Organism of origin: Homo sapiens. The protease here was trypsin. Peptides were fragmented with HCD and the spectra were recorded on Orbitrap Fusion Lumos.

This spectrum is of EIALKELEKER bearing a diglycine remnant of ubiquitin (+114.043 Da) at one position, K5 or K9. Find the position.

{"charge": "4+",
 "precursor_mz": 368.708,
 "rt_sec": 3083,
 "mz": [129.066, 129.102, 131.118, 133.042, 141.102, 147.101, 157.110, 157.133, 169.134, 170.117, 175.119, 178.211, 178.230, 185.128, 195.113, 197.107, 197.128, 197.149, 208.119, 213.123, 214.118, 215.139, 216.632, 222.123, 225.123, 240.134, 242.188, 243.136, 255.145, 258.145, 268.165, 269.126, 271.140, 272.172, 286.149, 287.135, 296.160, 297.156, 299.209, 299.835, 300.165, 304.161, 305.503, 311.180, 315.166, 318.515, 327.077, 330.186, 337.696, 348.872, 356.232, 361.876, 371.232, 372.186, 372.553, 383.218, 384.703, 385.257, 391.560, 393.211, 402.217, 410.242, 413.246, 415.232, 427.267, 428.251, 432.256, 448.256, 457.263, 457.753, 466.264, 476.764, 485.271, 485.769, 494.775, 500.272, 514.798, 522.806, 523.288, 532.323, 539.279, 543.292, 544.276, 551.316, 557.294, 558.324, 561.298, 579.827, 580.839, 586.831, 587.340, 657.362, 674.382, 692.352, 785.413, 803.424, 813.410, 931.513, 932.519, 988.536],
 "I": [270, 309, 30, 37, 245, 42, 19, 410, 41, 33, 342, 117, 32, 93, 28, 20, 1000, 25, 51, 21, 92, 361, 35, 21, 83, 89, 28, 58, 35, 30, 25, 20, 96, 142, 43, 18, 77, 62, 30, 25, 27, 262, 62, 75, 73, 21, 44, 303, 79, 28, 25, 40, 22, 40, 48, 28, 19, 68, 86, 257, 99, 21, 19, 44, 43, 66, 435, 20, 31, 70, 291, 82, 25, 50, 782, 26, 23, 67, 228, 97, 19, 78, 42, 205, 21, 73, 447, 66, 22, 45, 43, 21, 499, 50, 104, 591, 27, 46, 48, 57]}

EIALK(+114.04)ELEKER, modified at K5. y4+ at 561.298, y5+ at 674.382 and y6+ at 803.424 can be matched with the modification on K5, but not with it on K9.

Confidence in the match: very strong, 99%
Annotation: 157.110 (y1-H2O+), 175.119 (y1+), 208.119 (y3-NH3++), 215.139 (a2+), 216.632 (y3++), 225.123 (b2-H2O+), 243.136 (b2+), 286.149 (y2-H2O+), 287.135 (y2-NH3+), 296.160 (b3-H2O+), 304.161 (y2+), 337.696 (y5++), 371.232 (LEK internal), 393.211 (y6-H2O++), 402.217 (y6++), 415.232 (y3-NH3+), 427.267 (ALK(+114.04) internal), 432.256 (y3+), 485.271 (LK(+114.04)E internal), 500.272 (ELEK internal), 523.288 (y7++), 543.292 (y4-H2O+), 544.276 (y4-NH3+), 561.298 (y4+), 579.827 (y8++), 657.362 (y5-NH3+), 674.382 (y5+), 785.413 (y6-H2O+), 803.424 (y6+)